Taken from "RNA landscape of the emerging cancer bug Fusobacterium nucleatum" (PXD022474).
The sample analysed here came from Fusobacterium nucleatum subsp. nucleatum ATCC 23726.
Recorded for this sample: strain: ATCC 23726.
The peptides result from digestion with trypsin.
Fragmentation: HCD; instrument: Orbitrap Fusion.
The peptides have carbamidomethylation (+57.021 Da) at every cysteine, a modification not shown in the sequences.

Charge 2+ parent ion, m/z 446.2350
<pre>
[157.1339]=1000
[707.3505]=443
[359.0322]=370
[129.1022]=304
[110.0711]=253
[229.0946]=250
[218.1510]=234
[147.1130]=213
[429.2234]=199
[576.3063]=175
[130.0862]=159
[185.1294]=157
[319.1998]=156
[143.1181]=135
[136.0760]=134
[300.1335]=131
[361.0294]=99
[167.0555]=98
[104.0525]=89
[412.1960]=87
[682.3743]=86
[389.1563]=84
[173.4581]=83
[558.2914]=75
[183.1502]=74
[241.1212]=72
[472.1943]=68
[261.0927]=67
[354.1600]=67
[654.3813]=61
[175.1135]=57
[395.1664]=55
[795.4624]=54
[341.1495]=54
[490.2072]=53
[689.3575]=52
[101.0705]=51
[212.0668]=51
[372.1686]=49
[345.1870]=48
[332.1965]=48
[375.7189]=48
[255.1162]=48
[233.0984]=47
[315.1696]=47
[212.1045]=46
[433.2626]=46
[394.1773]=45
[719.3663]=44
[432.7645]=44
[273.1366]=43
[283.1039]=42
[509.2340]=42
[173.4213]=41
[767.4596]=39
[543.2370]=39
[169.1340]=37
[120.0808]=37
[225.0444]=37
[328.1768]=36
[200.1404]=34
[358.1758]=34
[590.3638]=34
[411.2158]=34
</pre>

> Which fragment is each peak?
147.1130 [y(1)]; 218.1510 [y(2)]; 319.1998 [y(3)]; 576.3063 [y(5)]; 707.3505 [y(6)]; 185.1294 [b(2)]; 129.1022 [y(1)-H2O]; 130.0862 [y(1)-NH3]; 200.1404 [y(2)-H2O]; 558.2914 [y(5)-H2O]; 157.1339 [a(2)]; 101.0705 [imm. Q]; 104.0525 [imm. M]

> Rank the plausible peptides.
AIMEQTAK (98%)

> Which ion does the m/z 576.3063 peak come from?
It is y(5) at m/z 576.3063: the last 5 residues (EQTAK), charge 1+.

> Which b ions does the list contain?
b2.